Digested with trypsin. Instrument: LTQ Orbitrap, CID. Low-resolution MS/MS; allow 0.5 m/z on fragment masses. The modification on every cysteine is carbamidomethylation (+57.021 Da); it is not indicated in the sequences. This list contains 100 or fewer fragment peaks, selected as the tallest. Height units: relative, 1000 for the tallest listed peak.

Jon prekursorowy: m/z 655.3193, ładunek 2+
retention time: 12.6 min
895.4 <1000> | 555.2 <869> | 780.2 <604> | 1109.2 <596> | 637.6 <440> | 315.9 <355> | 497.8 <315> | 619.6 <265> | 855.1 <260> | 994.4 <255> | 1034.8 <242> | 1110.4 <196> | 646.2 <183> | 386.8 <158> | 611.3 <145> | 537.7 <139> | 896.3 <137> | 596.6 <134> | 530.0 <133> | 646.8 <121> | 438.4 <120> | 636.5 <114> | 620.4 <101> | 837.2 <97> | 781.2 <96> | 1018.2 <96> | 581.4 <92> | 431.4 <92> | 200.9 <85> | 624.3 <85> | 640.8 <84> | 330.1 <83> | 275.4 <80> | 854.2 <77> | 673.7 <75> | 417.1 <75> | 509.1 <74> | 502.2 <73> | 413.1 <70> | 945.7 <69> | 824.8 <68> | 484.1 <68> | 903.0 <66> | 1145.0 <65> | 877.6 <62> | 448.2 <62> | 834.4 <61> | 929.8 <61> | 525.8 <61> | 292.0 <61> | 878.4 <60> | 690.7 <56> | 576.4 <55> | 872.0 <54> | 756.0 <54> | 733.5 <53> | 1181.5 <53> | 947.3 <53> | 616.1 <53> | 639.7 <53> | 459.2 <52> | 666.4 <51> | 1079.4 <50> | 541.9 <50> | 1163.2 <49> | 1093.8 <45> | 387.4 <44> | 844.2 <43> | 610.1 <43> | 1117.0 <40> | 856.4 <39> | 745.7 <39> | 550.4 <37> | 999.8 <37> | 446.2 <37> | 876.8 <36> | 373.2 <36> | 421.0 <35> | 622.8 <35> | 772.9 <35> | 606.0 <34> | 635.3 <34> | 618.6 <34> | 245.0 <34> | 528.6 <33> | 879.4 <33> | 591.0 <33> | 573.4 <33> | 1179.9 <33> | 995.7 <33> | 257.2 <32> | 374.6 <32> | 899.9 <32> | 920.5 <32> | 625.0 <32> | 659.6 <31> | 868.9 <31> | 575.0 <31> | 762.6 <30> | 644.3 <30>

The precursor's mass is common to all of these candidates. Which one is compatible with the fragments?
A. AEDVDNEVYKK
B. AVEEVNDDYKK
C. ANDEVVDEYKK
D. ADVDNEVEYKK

A - AEDVDNEVYKK. Looking at matched b and y ions, we get 19 for A, 6 for B, 6 for C and 7 for D.

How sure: 99%
Ions assigned: 780.2: y6, 895.4: y7, 994.4: y8, 497.8: y8^2+, 1109.2: y9, 555.2: y9^2+, 619.6: y10^2+, 200.9: b2, 315.9: b3, 530.0: b5, 1163.2: b10, 854.2: b8-H2O, 855.1: b8-NH3, 1018.2: b9-NH3, 646.2: p-H2O^2+, 781.2: y6 isotope, 896.3: y7 isotope, 1110.4: y9 isotope